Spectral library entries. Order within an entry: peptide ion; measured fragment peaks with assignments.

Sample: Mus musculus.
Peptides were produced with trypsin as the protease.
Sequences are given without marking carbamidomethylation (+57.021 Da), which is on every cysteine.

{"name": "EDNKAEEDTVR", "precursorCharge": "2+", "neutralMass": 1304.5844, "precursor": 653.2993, "m_z": [129.102, 136.076, 158.092, 175.119, 209.090, 226.118, 227.065, 243.144, 245.077, 316.114, 321.156, 323.133, 338.182, 341.107, 348.178, 375.235, 434.165, 452.177, 474.242, 490.263, 522.232, 522.747, 523.215, 524.247, 531.263, 540.239, 541.225, 558.245, 588.776, 589.288, 619.304, 625.376, 635.276, 636.256, 644.293, 695.345, 730.334, 748.347, 819.383, 947.479], "rel_int": [0.376, 0.194, 0.097, 0.397, 0.044, 0.247, 0.054, 0.072, 0.075, 0.102, 0.179, 0.054, 0.752, 0.048, 0.040, 0.222, 0.142, 0.119, 0.117, 0.114, 0.047, 0.064, 0.046, 0.332, 0.203, 0.145, 0.040, 0.062, 0.053, 0.054, 0.233, 0.040, 0.531, 0.154, 0.556, 0.058, 0.054, 0.557, 1.000, 0.129], "ann": ["", "", "y_1-NH3", "y_1", "", "", "b_2-H2O", "NK internal", "b_2", "", "", "", "", "b_3-H2O", "", "y_3", "", "", "y_8²⁺", "y_4", "", "y_9-NH3²⁺", "", "", "y_9²⁺", "b_5-H2O", "b_5-NH3", "", "y_10²⁺", "", "y_5", "", "", "", "precursor-H2O²⁺", "", "y_6-H2O", "y_6", "y_7", "y_8"]}
Confidence in the match: near certain, 99%